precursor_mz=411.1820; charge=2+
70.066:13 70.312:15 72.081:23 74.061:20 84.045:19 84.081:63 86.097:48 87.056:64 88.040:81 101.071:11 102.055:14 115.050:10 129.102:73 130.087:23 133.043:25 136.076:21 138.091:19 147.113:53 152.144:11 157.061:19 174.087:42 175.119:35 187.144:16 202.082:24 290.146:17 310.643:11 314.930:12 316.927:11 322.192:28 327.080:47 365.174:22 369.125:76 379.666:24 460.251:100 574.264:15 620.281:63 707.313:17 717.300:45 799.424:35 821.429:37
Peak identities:
- Imm-L/I, 86.097
- a1, 87.056
- Imm-D, 88.040
- Imm-C(cam), 133.043
- a2, 174.087
- y1, 175.119
- b2, 202.082
- y2, 290.146
- y5^2+, 310.643
- y4, 460.251
- y5, 620.281
- y6, 707.313
Top hit: NSC(cam)GIDR [0.99]
Modifications: carbamidomethylation on C3 | Theoretical neutral mass: 820.3498 Da | Precursor mass error: -0.4 ppm | Matched intensity: 40% | Protein's organism: Flavobacterium johnsoniae | Measured neutral mass: 820.349 Da

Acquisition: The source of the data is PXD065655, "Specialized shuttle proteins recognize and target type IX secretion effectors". The biological source of the sample is Flavobacterium johnsoniae. Conditions of this sample: strain: CJ1827 (streptomycin-resistant derivative of ATCC 17061); material: cell lysate; medium: Casitone Yeast Extract (CYE); extract: anti-GFP co-immunoprecipitation after DSSO cross-linking. Protease: trypsin. For these measurements the instrument was Q Exactive Plus. Charge deconvolution was applied to those fragments whose charge was readable.